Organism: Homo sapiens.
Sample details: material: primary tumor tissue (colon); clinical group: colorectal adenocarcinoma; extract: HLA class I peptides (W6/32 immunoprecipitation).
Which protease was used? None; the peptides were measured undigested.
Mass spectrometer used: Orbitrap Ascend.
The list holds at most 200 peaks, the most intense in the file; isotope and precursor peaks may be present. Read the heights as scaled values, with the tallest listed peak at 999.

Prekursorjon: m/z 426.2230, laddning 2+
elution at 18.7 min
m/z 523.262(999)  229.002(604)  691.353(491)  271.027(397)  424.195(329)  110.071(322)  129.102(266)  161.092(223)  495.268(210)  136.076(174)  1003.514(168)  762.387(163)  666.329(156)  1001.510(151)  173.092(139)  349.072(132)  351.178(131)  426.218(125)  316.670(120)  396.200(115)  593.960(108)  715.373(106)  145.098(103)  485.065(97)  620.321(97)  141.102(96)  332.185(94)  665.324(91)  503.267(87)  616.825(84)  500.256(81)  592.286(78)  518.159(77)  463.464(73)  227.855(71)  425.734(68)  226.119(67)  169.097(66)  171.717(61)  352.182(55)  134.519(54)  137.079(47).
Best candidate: TANHVPAAA
Match probability: 0.99
Alternative assignments: -
Modifications: none | Molecular formula: C36H58N12O12 | Share of listed intensity explained: 49% | Protein match: Sec1 family domain-containing protein 2 (SCFD2, Q8WU76) | Precursor neutral mass: 850.431 Da | Residues the ladder does not order: T1-A2, N3-H4
Explained peaks: b5 (523.262), b7 (691.353), b4 (424.195), immonium H (110.071), y2 (161.092), a5 (495.268), b8 (762.387), b2 (173.092), int. NHV (351.178), a4 (396.200), a2 (145.098), b6 (620.321), int. PA-CO (141.102), int. PA (169.097), int. NHV+i (352.182)